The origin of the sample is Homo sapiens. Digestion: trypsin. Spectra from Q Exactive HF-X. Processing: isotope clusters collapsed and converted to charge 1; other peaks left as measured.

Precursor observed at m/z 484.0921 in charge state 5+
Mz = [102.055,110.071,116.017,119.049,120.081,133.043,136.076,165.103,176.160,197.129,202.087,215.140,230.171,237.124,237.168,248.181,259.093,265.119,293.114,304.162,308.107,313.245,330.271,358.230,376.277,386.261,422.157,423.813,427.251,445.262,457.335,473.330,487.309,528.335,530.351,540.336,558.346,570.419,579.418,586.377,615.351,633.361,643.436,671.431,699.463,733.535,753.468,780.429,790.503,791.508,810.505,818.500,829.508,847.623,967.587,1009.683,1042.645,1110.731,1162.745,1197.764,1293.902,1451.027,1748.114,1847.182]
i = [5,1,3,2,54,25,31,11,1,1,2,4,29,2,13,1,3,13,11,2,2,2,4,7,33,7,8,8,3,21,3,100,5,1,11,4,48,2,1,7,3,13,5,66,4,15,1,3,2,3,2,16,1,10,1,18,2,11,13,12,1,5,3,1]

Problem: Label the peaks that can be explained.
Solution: 102.055 [immonium E], 136.076 [immonium Y], 230.171 [tag ion], 265.119 [a2], 293.114 [b2], 376.277 [y1], 422.157 [b3], 423.813 [y3(2+)], 570.419 [int IVK(+229.16)], 586.377 [int VK(+229.16)E], 699.463 [int EIVK(+229.16)], 733.535 [y2], 1009.683 [y4], 1110.731 [y5], 1197.764 [y6]

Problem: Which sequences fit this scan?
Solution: YEEIVK(+229.16)EVSTYIK(+229.16)K(+229.16)
P(correct): 99%

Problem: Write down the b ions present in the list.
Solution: b2 and b3.

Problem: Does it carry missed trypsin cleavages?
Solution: 2 missed, following K6 and K13.

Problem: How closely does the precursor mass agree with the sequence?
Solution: By calculation the m/z is 484.0919, which means an error of +0.3 ppm.

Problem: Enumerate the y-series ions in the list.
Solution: y1, y2, y3, y4, y5 and y6.